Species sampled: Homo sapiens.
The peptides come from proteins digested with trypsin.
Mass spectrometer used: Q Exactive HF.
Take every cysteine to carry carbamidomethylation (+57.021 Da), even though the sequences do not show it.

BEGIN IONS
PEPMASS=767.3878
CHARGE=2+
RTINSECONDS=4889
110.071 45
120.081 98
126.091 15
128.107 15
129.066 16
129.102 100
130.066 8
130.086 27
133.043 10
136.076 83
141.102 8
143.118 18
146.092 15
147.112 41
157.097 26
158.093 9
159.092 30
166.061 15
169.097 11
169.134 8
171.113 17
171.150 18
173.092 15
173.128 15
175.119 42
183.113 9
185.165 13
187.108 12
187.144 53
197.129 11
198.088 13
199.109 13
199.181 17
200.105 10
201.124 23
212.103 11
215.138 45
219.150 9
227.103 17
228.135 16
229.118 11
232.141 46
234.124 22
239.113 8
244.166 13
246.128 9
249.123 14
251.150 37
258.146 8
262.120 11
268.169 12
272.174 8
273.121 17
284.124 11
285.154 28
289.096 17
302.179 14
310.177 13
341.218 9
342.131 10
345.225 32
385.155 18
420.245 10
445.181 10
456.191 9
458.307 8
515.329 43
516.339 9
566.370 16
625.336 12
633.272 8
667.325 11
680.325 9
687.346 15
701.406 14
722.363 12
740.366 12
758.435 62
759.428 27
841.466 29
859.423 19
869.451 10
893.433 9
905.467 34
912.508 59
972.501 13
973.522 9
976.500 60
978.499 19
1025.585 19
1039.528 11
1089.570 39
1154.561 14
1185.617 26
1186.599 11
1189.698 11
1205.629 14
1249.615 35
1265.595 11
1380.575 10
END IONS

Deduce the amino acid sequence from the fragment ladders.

The precursor at m/z 767.3878 with charge 2+ has a neutral mass of 1532.761 Da.

y ladder, starting at 19.018 for water plus a proton, read from the C-terminus:
y1 175.119: +156.101 = R
y2 232.141: +57.022 = G
y3 345.225: +113.084 = L/I
y4 458.307: +113.082 = L/I
y5 515.329: +57.022 = G
y6 701.406: +186.077 = W
y7 758.435: +57.029 = G
y8 905.467: +147.032 = M(+15.99)
y9 976.500: +71.033 = A
y10 1089.570: +113.070 = L/I
y11 1249.615: +160.045 = C(+57.02)
End of the y ladder to MH+: 284.15 = a gap that could be Q + R

b ions: N-terminus first, starting mass one proton (1.007):
b ion 157.097: +156.090 = a gap that could be R, or G + V
b ion 285.154: +128.057 = Q
b ion 445.181: +160.027 = C(+57.02)

These singly charged ions give only part of the sequence: [gap 156.090]QCLAM[+15.9949]GWGLLGR. Read L as L or I.

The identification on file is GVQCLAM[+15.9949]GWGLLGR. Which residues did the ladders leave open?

The gap of 156.090 is GV, calculated 156.090.
Peptide mass: 1532.759 Da (calculated).

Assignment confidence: secure, 99%
Interpreted peaks:
  129.102 a2
  133.043 imm C(cam)
  157.097 b2
  158.093 y1-NH3
  159.092 imm W
  175.119 y1
  232.141 y2
  285.154 b3
  341.218 int GLLG
  345.225 y3
  445.181 b4
  458.307 y4
  515.329 y5
  701.406 y6
  758.435 y7
  841.466 y8-CH4SO
  905.467 y8
  912.508 y9-CH4SO
  976.500 y9
  1025.585 y10-CH4SO
  1089.570 y10
  1185.617 y11-CH4SO
  1249.615 y11